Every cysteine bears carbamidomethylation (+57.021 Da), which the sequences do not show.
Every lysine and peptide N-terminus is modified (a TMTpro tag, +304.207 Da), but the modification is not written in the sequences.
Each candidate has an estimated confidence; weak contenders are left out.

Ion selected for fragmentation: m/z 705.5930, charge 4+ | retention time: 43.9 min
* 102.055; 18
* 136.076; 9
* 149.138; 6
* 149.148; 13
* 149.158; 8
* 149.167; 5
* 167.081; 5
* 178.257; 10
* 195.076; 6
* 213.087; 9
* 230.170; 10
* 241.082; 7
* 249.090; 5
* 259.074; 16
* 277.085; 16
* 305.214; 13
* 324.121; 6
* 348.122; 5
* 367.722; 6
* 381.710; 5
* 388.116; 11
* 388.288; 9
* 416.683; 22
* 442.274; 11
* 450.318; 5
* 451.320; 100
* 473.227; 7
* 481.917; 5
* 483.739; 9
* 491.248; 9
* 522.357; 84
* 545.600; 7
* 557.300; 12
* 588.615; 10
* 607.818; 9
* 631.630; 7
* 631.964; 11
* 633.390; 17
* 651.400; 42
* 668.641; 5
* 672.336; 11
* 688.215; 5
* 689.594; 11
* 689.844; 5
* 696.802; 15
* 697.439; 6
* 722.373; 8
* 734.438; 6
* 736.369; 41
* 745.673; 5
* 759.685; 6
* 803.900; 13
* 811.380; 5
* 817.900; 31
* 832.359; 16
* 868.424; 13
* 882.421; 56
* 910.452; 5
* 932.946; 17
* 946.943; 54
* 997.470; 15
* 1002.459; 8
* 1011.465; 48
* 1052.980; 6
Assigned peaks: 451.320 is y1+ +K, 522.357 is y2+ +A, 651.400 is y3+ +E, 442.274 is b1+ +H, 557.300 is b2+ +D, 832.359 is b4+ +CD, 416.683 is b4++, 473.227 is b5++ +L, 607.818 is b7++ +LR, 672.336 is b8++ +E, 736.369 is b9++ +Q, 491.248 is b9+++, 817.900 is b10++ +Y, 545.600 is b10+++, 882.421 is b11++ +E, 588.615 is b11+++, 946.943 is b12++ +E, 631.630 is b12+++, 1011.465 is b13++ +E, 633.390 is y3-H2O+, 734.438 is y4-CH4SO+, 910.452 is y5-NH3+, 1002.459 is b13-H2O++, 689.594 is prec-CH4SO++++, 249.090 is int(EM[Oxidation]-CO), 259.074 is int(EM[Oxidation]-H2O), 277.085 is int(EM[Oxidation]), 348.122 is int(M[Oxidation]EA), 102.055 is immonium E, 136.076 is immonium Y, 305.214 is cleaved tag, 631.964 is b12+++ isotope, 689.844 is prec-CH4SO++++ isotope
First choice: HDCDLLREQYEEEM[Oxidation]EAK (firm, 99%)
PTMs: oxidation on M14
Monoisotopic mass: 2818.3399 Da
Error: +1.1 ppm
Matched intensity: 74%
Species: Mus musculus
Stretches of unproven order: C3-D4, L6-R7

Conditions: This sample is of Mus musculus origin. Experimental condition: material: heart. The proteins underwent trypsin digestion. MS instrument: Orbitrap Fusion Lumos | fragmentation: HCD.